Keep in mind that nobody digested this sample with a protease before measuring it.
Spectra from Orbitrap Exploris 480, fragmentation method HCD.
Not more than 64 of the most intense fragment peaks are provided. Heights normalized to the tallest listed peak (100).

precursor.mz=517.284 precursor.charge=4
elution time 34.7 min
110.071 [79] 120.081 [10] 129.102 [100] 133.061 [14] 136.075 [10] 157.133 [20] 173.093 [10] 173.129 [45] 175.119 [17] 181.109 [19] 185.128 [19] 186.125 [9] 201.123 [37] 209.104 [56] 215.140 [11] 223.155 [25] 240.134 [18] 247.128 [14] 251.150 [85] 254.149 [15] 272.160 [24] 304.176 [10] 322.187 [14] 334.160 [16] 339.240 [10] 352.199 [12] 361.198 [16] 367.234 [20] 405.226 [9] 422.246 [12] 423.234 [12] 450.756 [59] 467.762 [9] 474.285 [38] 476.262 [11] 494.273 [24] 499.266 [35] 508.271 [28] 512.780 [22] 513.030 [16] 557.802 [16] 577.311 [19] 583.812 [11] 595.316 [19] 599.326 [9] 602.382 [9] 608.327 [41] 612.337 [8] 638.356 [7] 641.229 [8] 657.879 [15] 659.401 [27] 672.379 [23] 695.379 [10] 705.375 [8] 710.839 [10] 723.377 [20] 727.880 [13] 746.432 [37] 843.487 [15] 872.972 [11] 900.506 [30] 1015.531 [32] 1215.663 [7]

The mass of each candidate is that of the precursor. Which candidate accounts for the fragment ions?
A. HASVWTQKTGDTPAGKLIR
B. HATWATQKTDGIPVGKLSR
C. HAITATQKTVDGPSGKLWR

Candidate C.

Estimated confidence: 0.99
Labelled peaks: imm(H) 110.071, y8²⁺ 450.756, b2 209.104, int(TV-CO) 173.129, y11²⁺ 608.327, y3 474.285, y6 746.432, int(TV) 201.123, y9-H2O²⁺ 499.266, y9 1015.531, y8 900.506, y9²⁺ 508.271, y5 659.401, b5 494.273, y12²⁺ 672.379, prec-H2O⁴⁺ 512.780, int(AI-CO) 157.133, b7 723.377, b6-H2O 577.311, b6 595.316, int(AI) 185.128, a2 181.109, y1 175.119, prec-NH3⁴⁺ 513.030, y10²⁺ 557.802, y2 361.198, y7 843.487, b3 322.187, b4 423.234, y7²⁺ 422.246, y16²⁺ 872.972, b5-H2O 476.262, b11²⁺ 583.812, int(IT) 215.140, int(TA) 173.093, b3-H2O 304.176, a7 695.379, b4-H2O 405.226, y11-H2O²⁺ 599.326, y4 602.382, b9-H2O²⁺ 467.762, int(GK) 186.125, b7-H2O 705.375, y11 1215.663